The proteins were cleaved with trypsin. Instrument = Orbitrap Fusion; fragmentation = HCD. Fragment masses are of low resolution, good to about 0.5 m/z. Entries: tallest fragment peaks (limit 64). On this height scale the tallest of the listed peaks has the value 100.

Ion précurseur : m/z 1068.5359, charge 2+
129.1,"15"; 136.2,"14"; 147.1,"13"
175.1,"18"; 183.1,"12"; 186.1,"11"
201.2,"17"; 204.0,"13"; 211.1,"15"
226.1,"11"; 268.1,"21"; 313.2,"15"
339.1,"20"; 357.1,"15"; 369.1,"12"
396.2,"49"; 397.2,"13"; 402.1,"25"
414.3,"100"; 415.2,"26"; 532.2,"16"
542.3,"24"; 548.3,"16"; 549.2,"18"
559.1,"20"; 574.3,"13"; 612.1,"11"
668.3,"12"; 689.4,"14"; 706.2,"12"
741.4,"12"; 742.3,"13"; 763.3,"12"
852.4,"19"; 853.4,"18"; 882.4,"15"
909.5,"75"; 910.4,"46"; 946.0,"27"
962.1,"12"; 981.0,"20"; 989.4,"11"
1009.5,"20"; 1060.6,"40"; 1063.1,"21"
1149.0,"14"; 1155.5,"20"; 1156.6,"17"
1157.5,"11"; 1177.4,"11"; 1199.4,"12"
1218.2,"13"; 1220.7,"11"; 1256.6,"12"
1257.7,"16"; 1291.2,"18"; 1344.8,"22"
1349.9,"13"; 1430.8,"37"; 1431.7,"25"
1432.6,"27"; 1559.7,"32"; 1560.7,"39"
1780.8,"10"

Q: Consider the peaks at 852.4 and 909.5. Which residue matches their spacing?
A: Delta = 57.1; match: glycine (G) (residue mass 57.0).

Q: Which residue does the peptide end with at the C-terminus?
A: Lysine (K)

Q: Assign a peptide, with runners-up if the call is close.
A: {"EVQGYESSTFVGYFKPGIK": "99%"}

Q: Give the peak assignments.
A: 147.1 y1 +K, 414.3 y4 +PGI, 542.3 y5 +K, 689.4 y6 +F, 852.4 y7 +Y, 909.5 y8 +G, 1155.5 y10 +FV, 1256.6 y11 +T, 1430.8 y13 +SS, 1559.7 y14 +E, 357.1 b3 +EVQ, 706.2 b6 +GYE, 129.1 y1-H2O, 211.1 b2-H2O, 339.1 b3-H2O, 201.2 a2, 549.2 a5, 396.2 b4-H2O or y4-H2O, 415.2 y4 13C, 910.4 y8 13C, 1156.6 y10 13C, 1431.7 y13 13C

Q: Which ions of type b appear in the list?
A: b3 and b6.

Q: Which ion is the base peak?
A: m/z 414.3 is assigned as y4, that is, the last 4 residues (PGIK), charge 1+.

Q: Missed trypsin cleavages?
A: None were missed.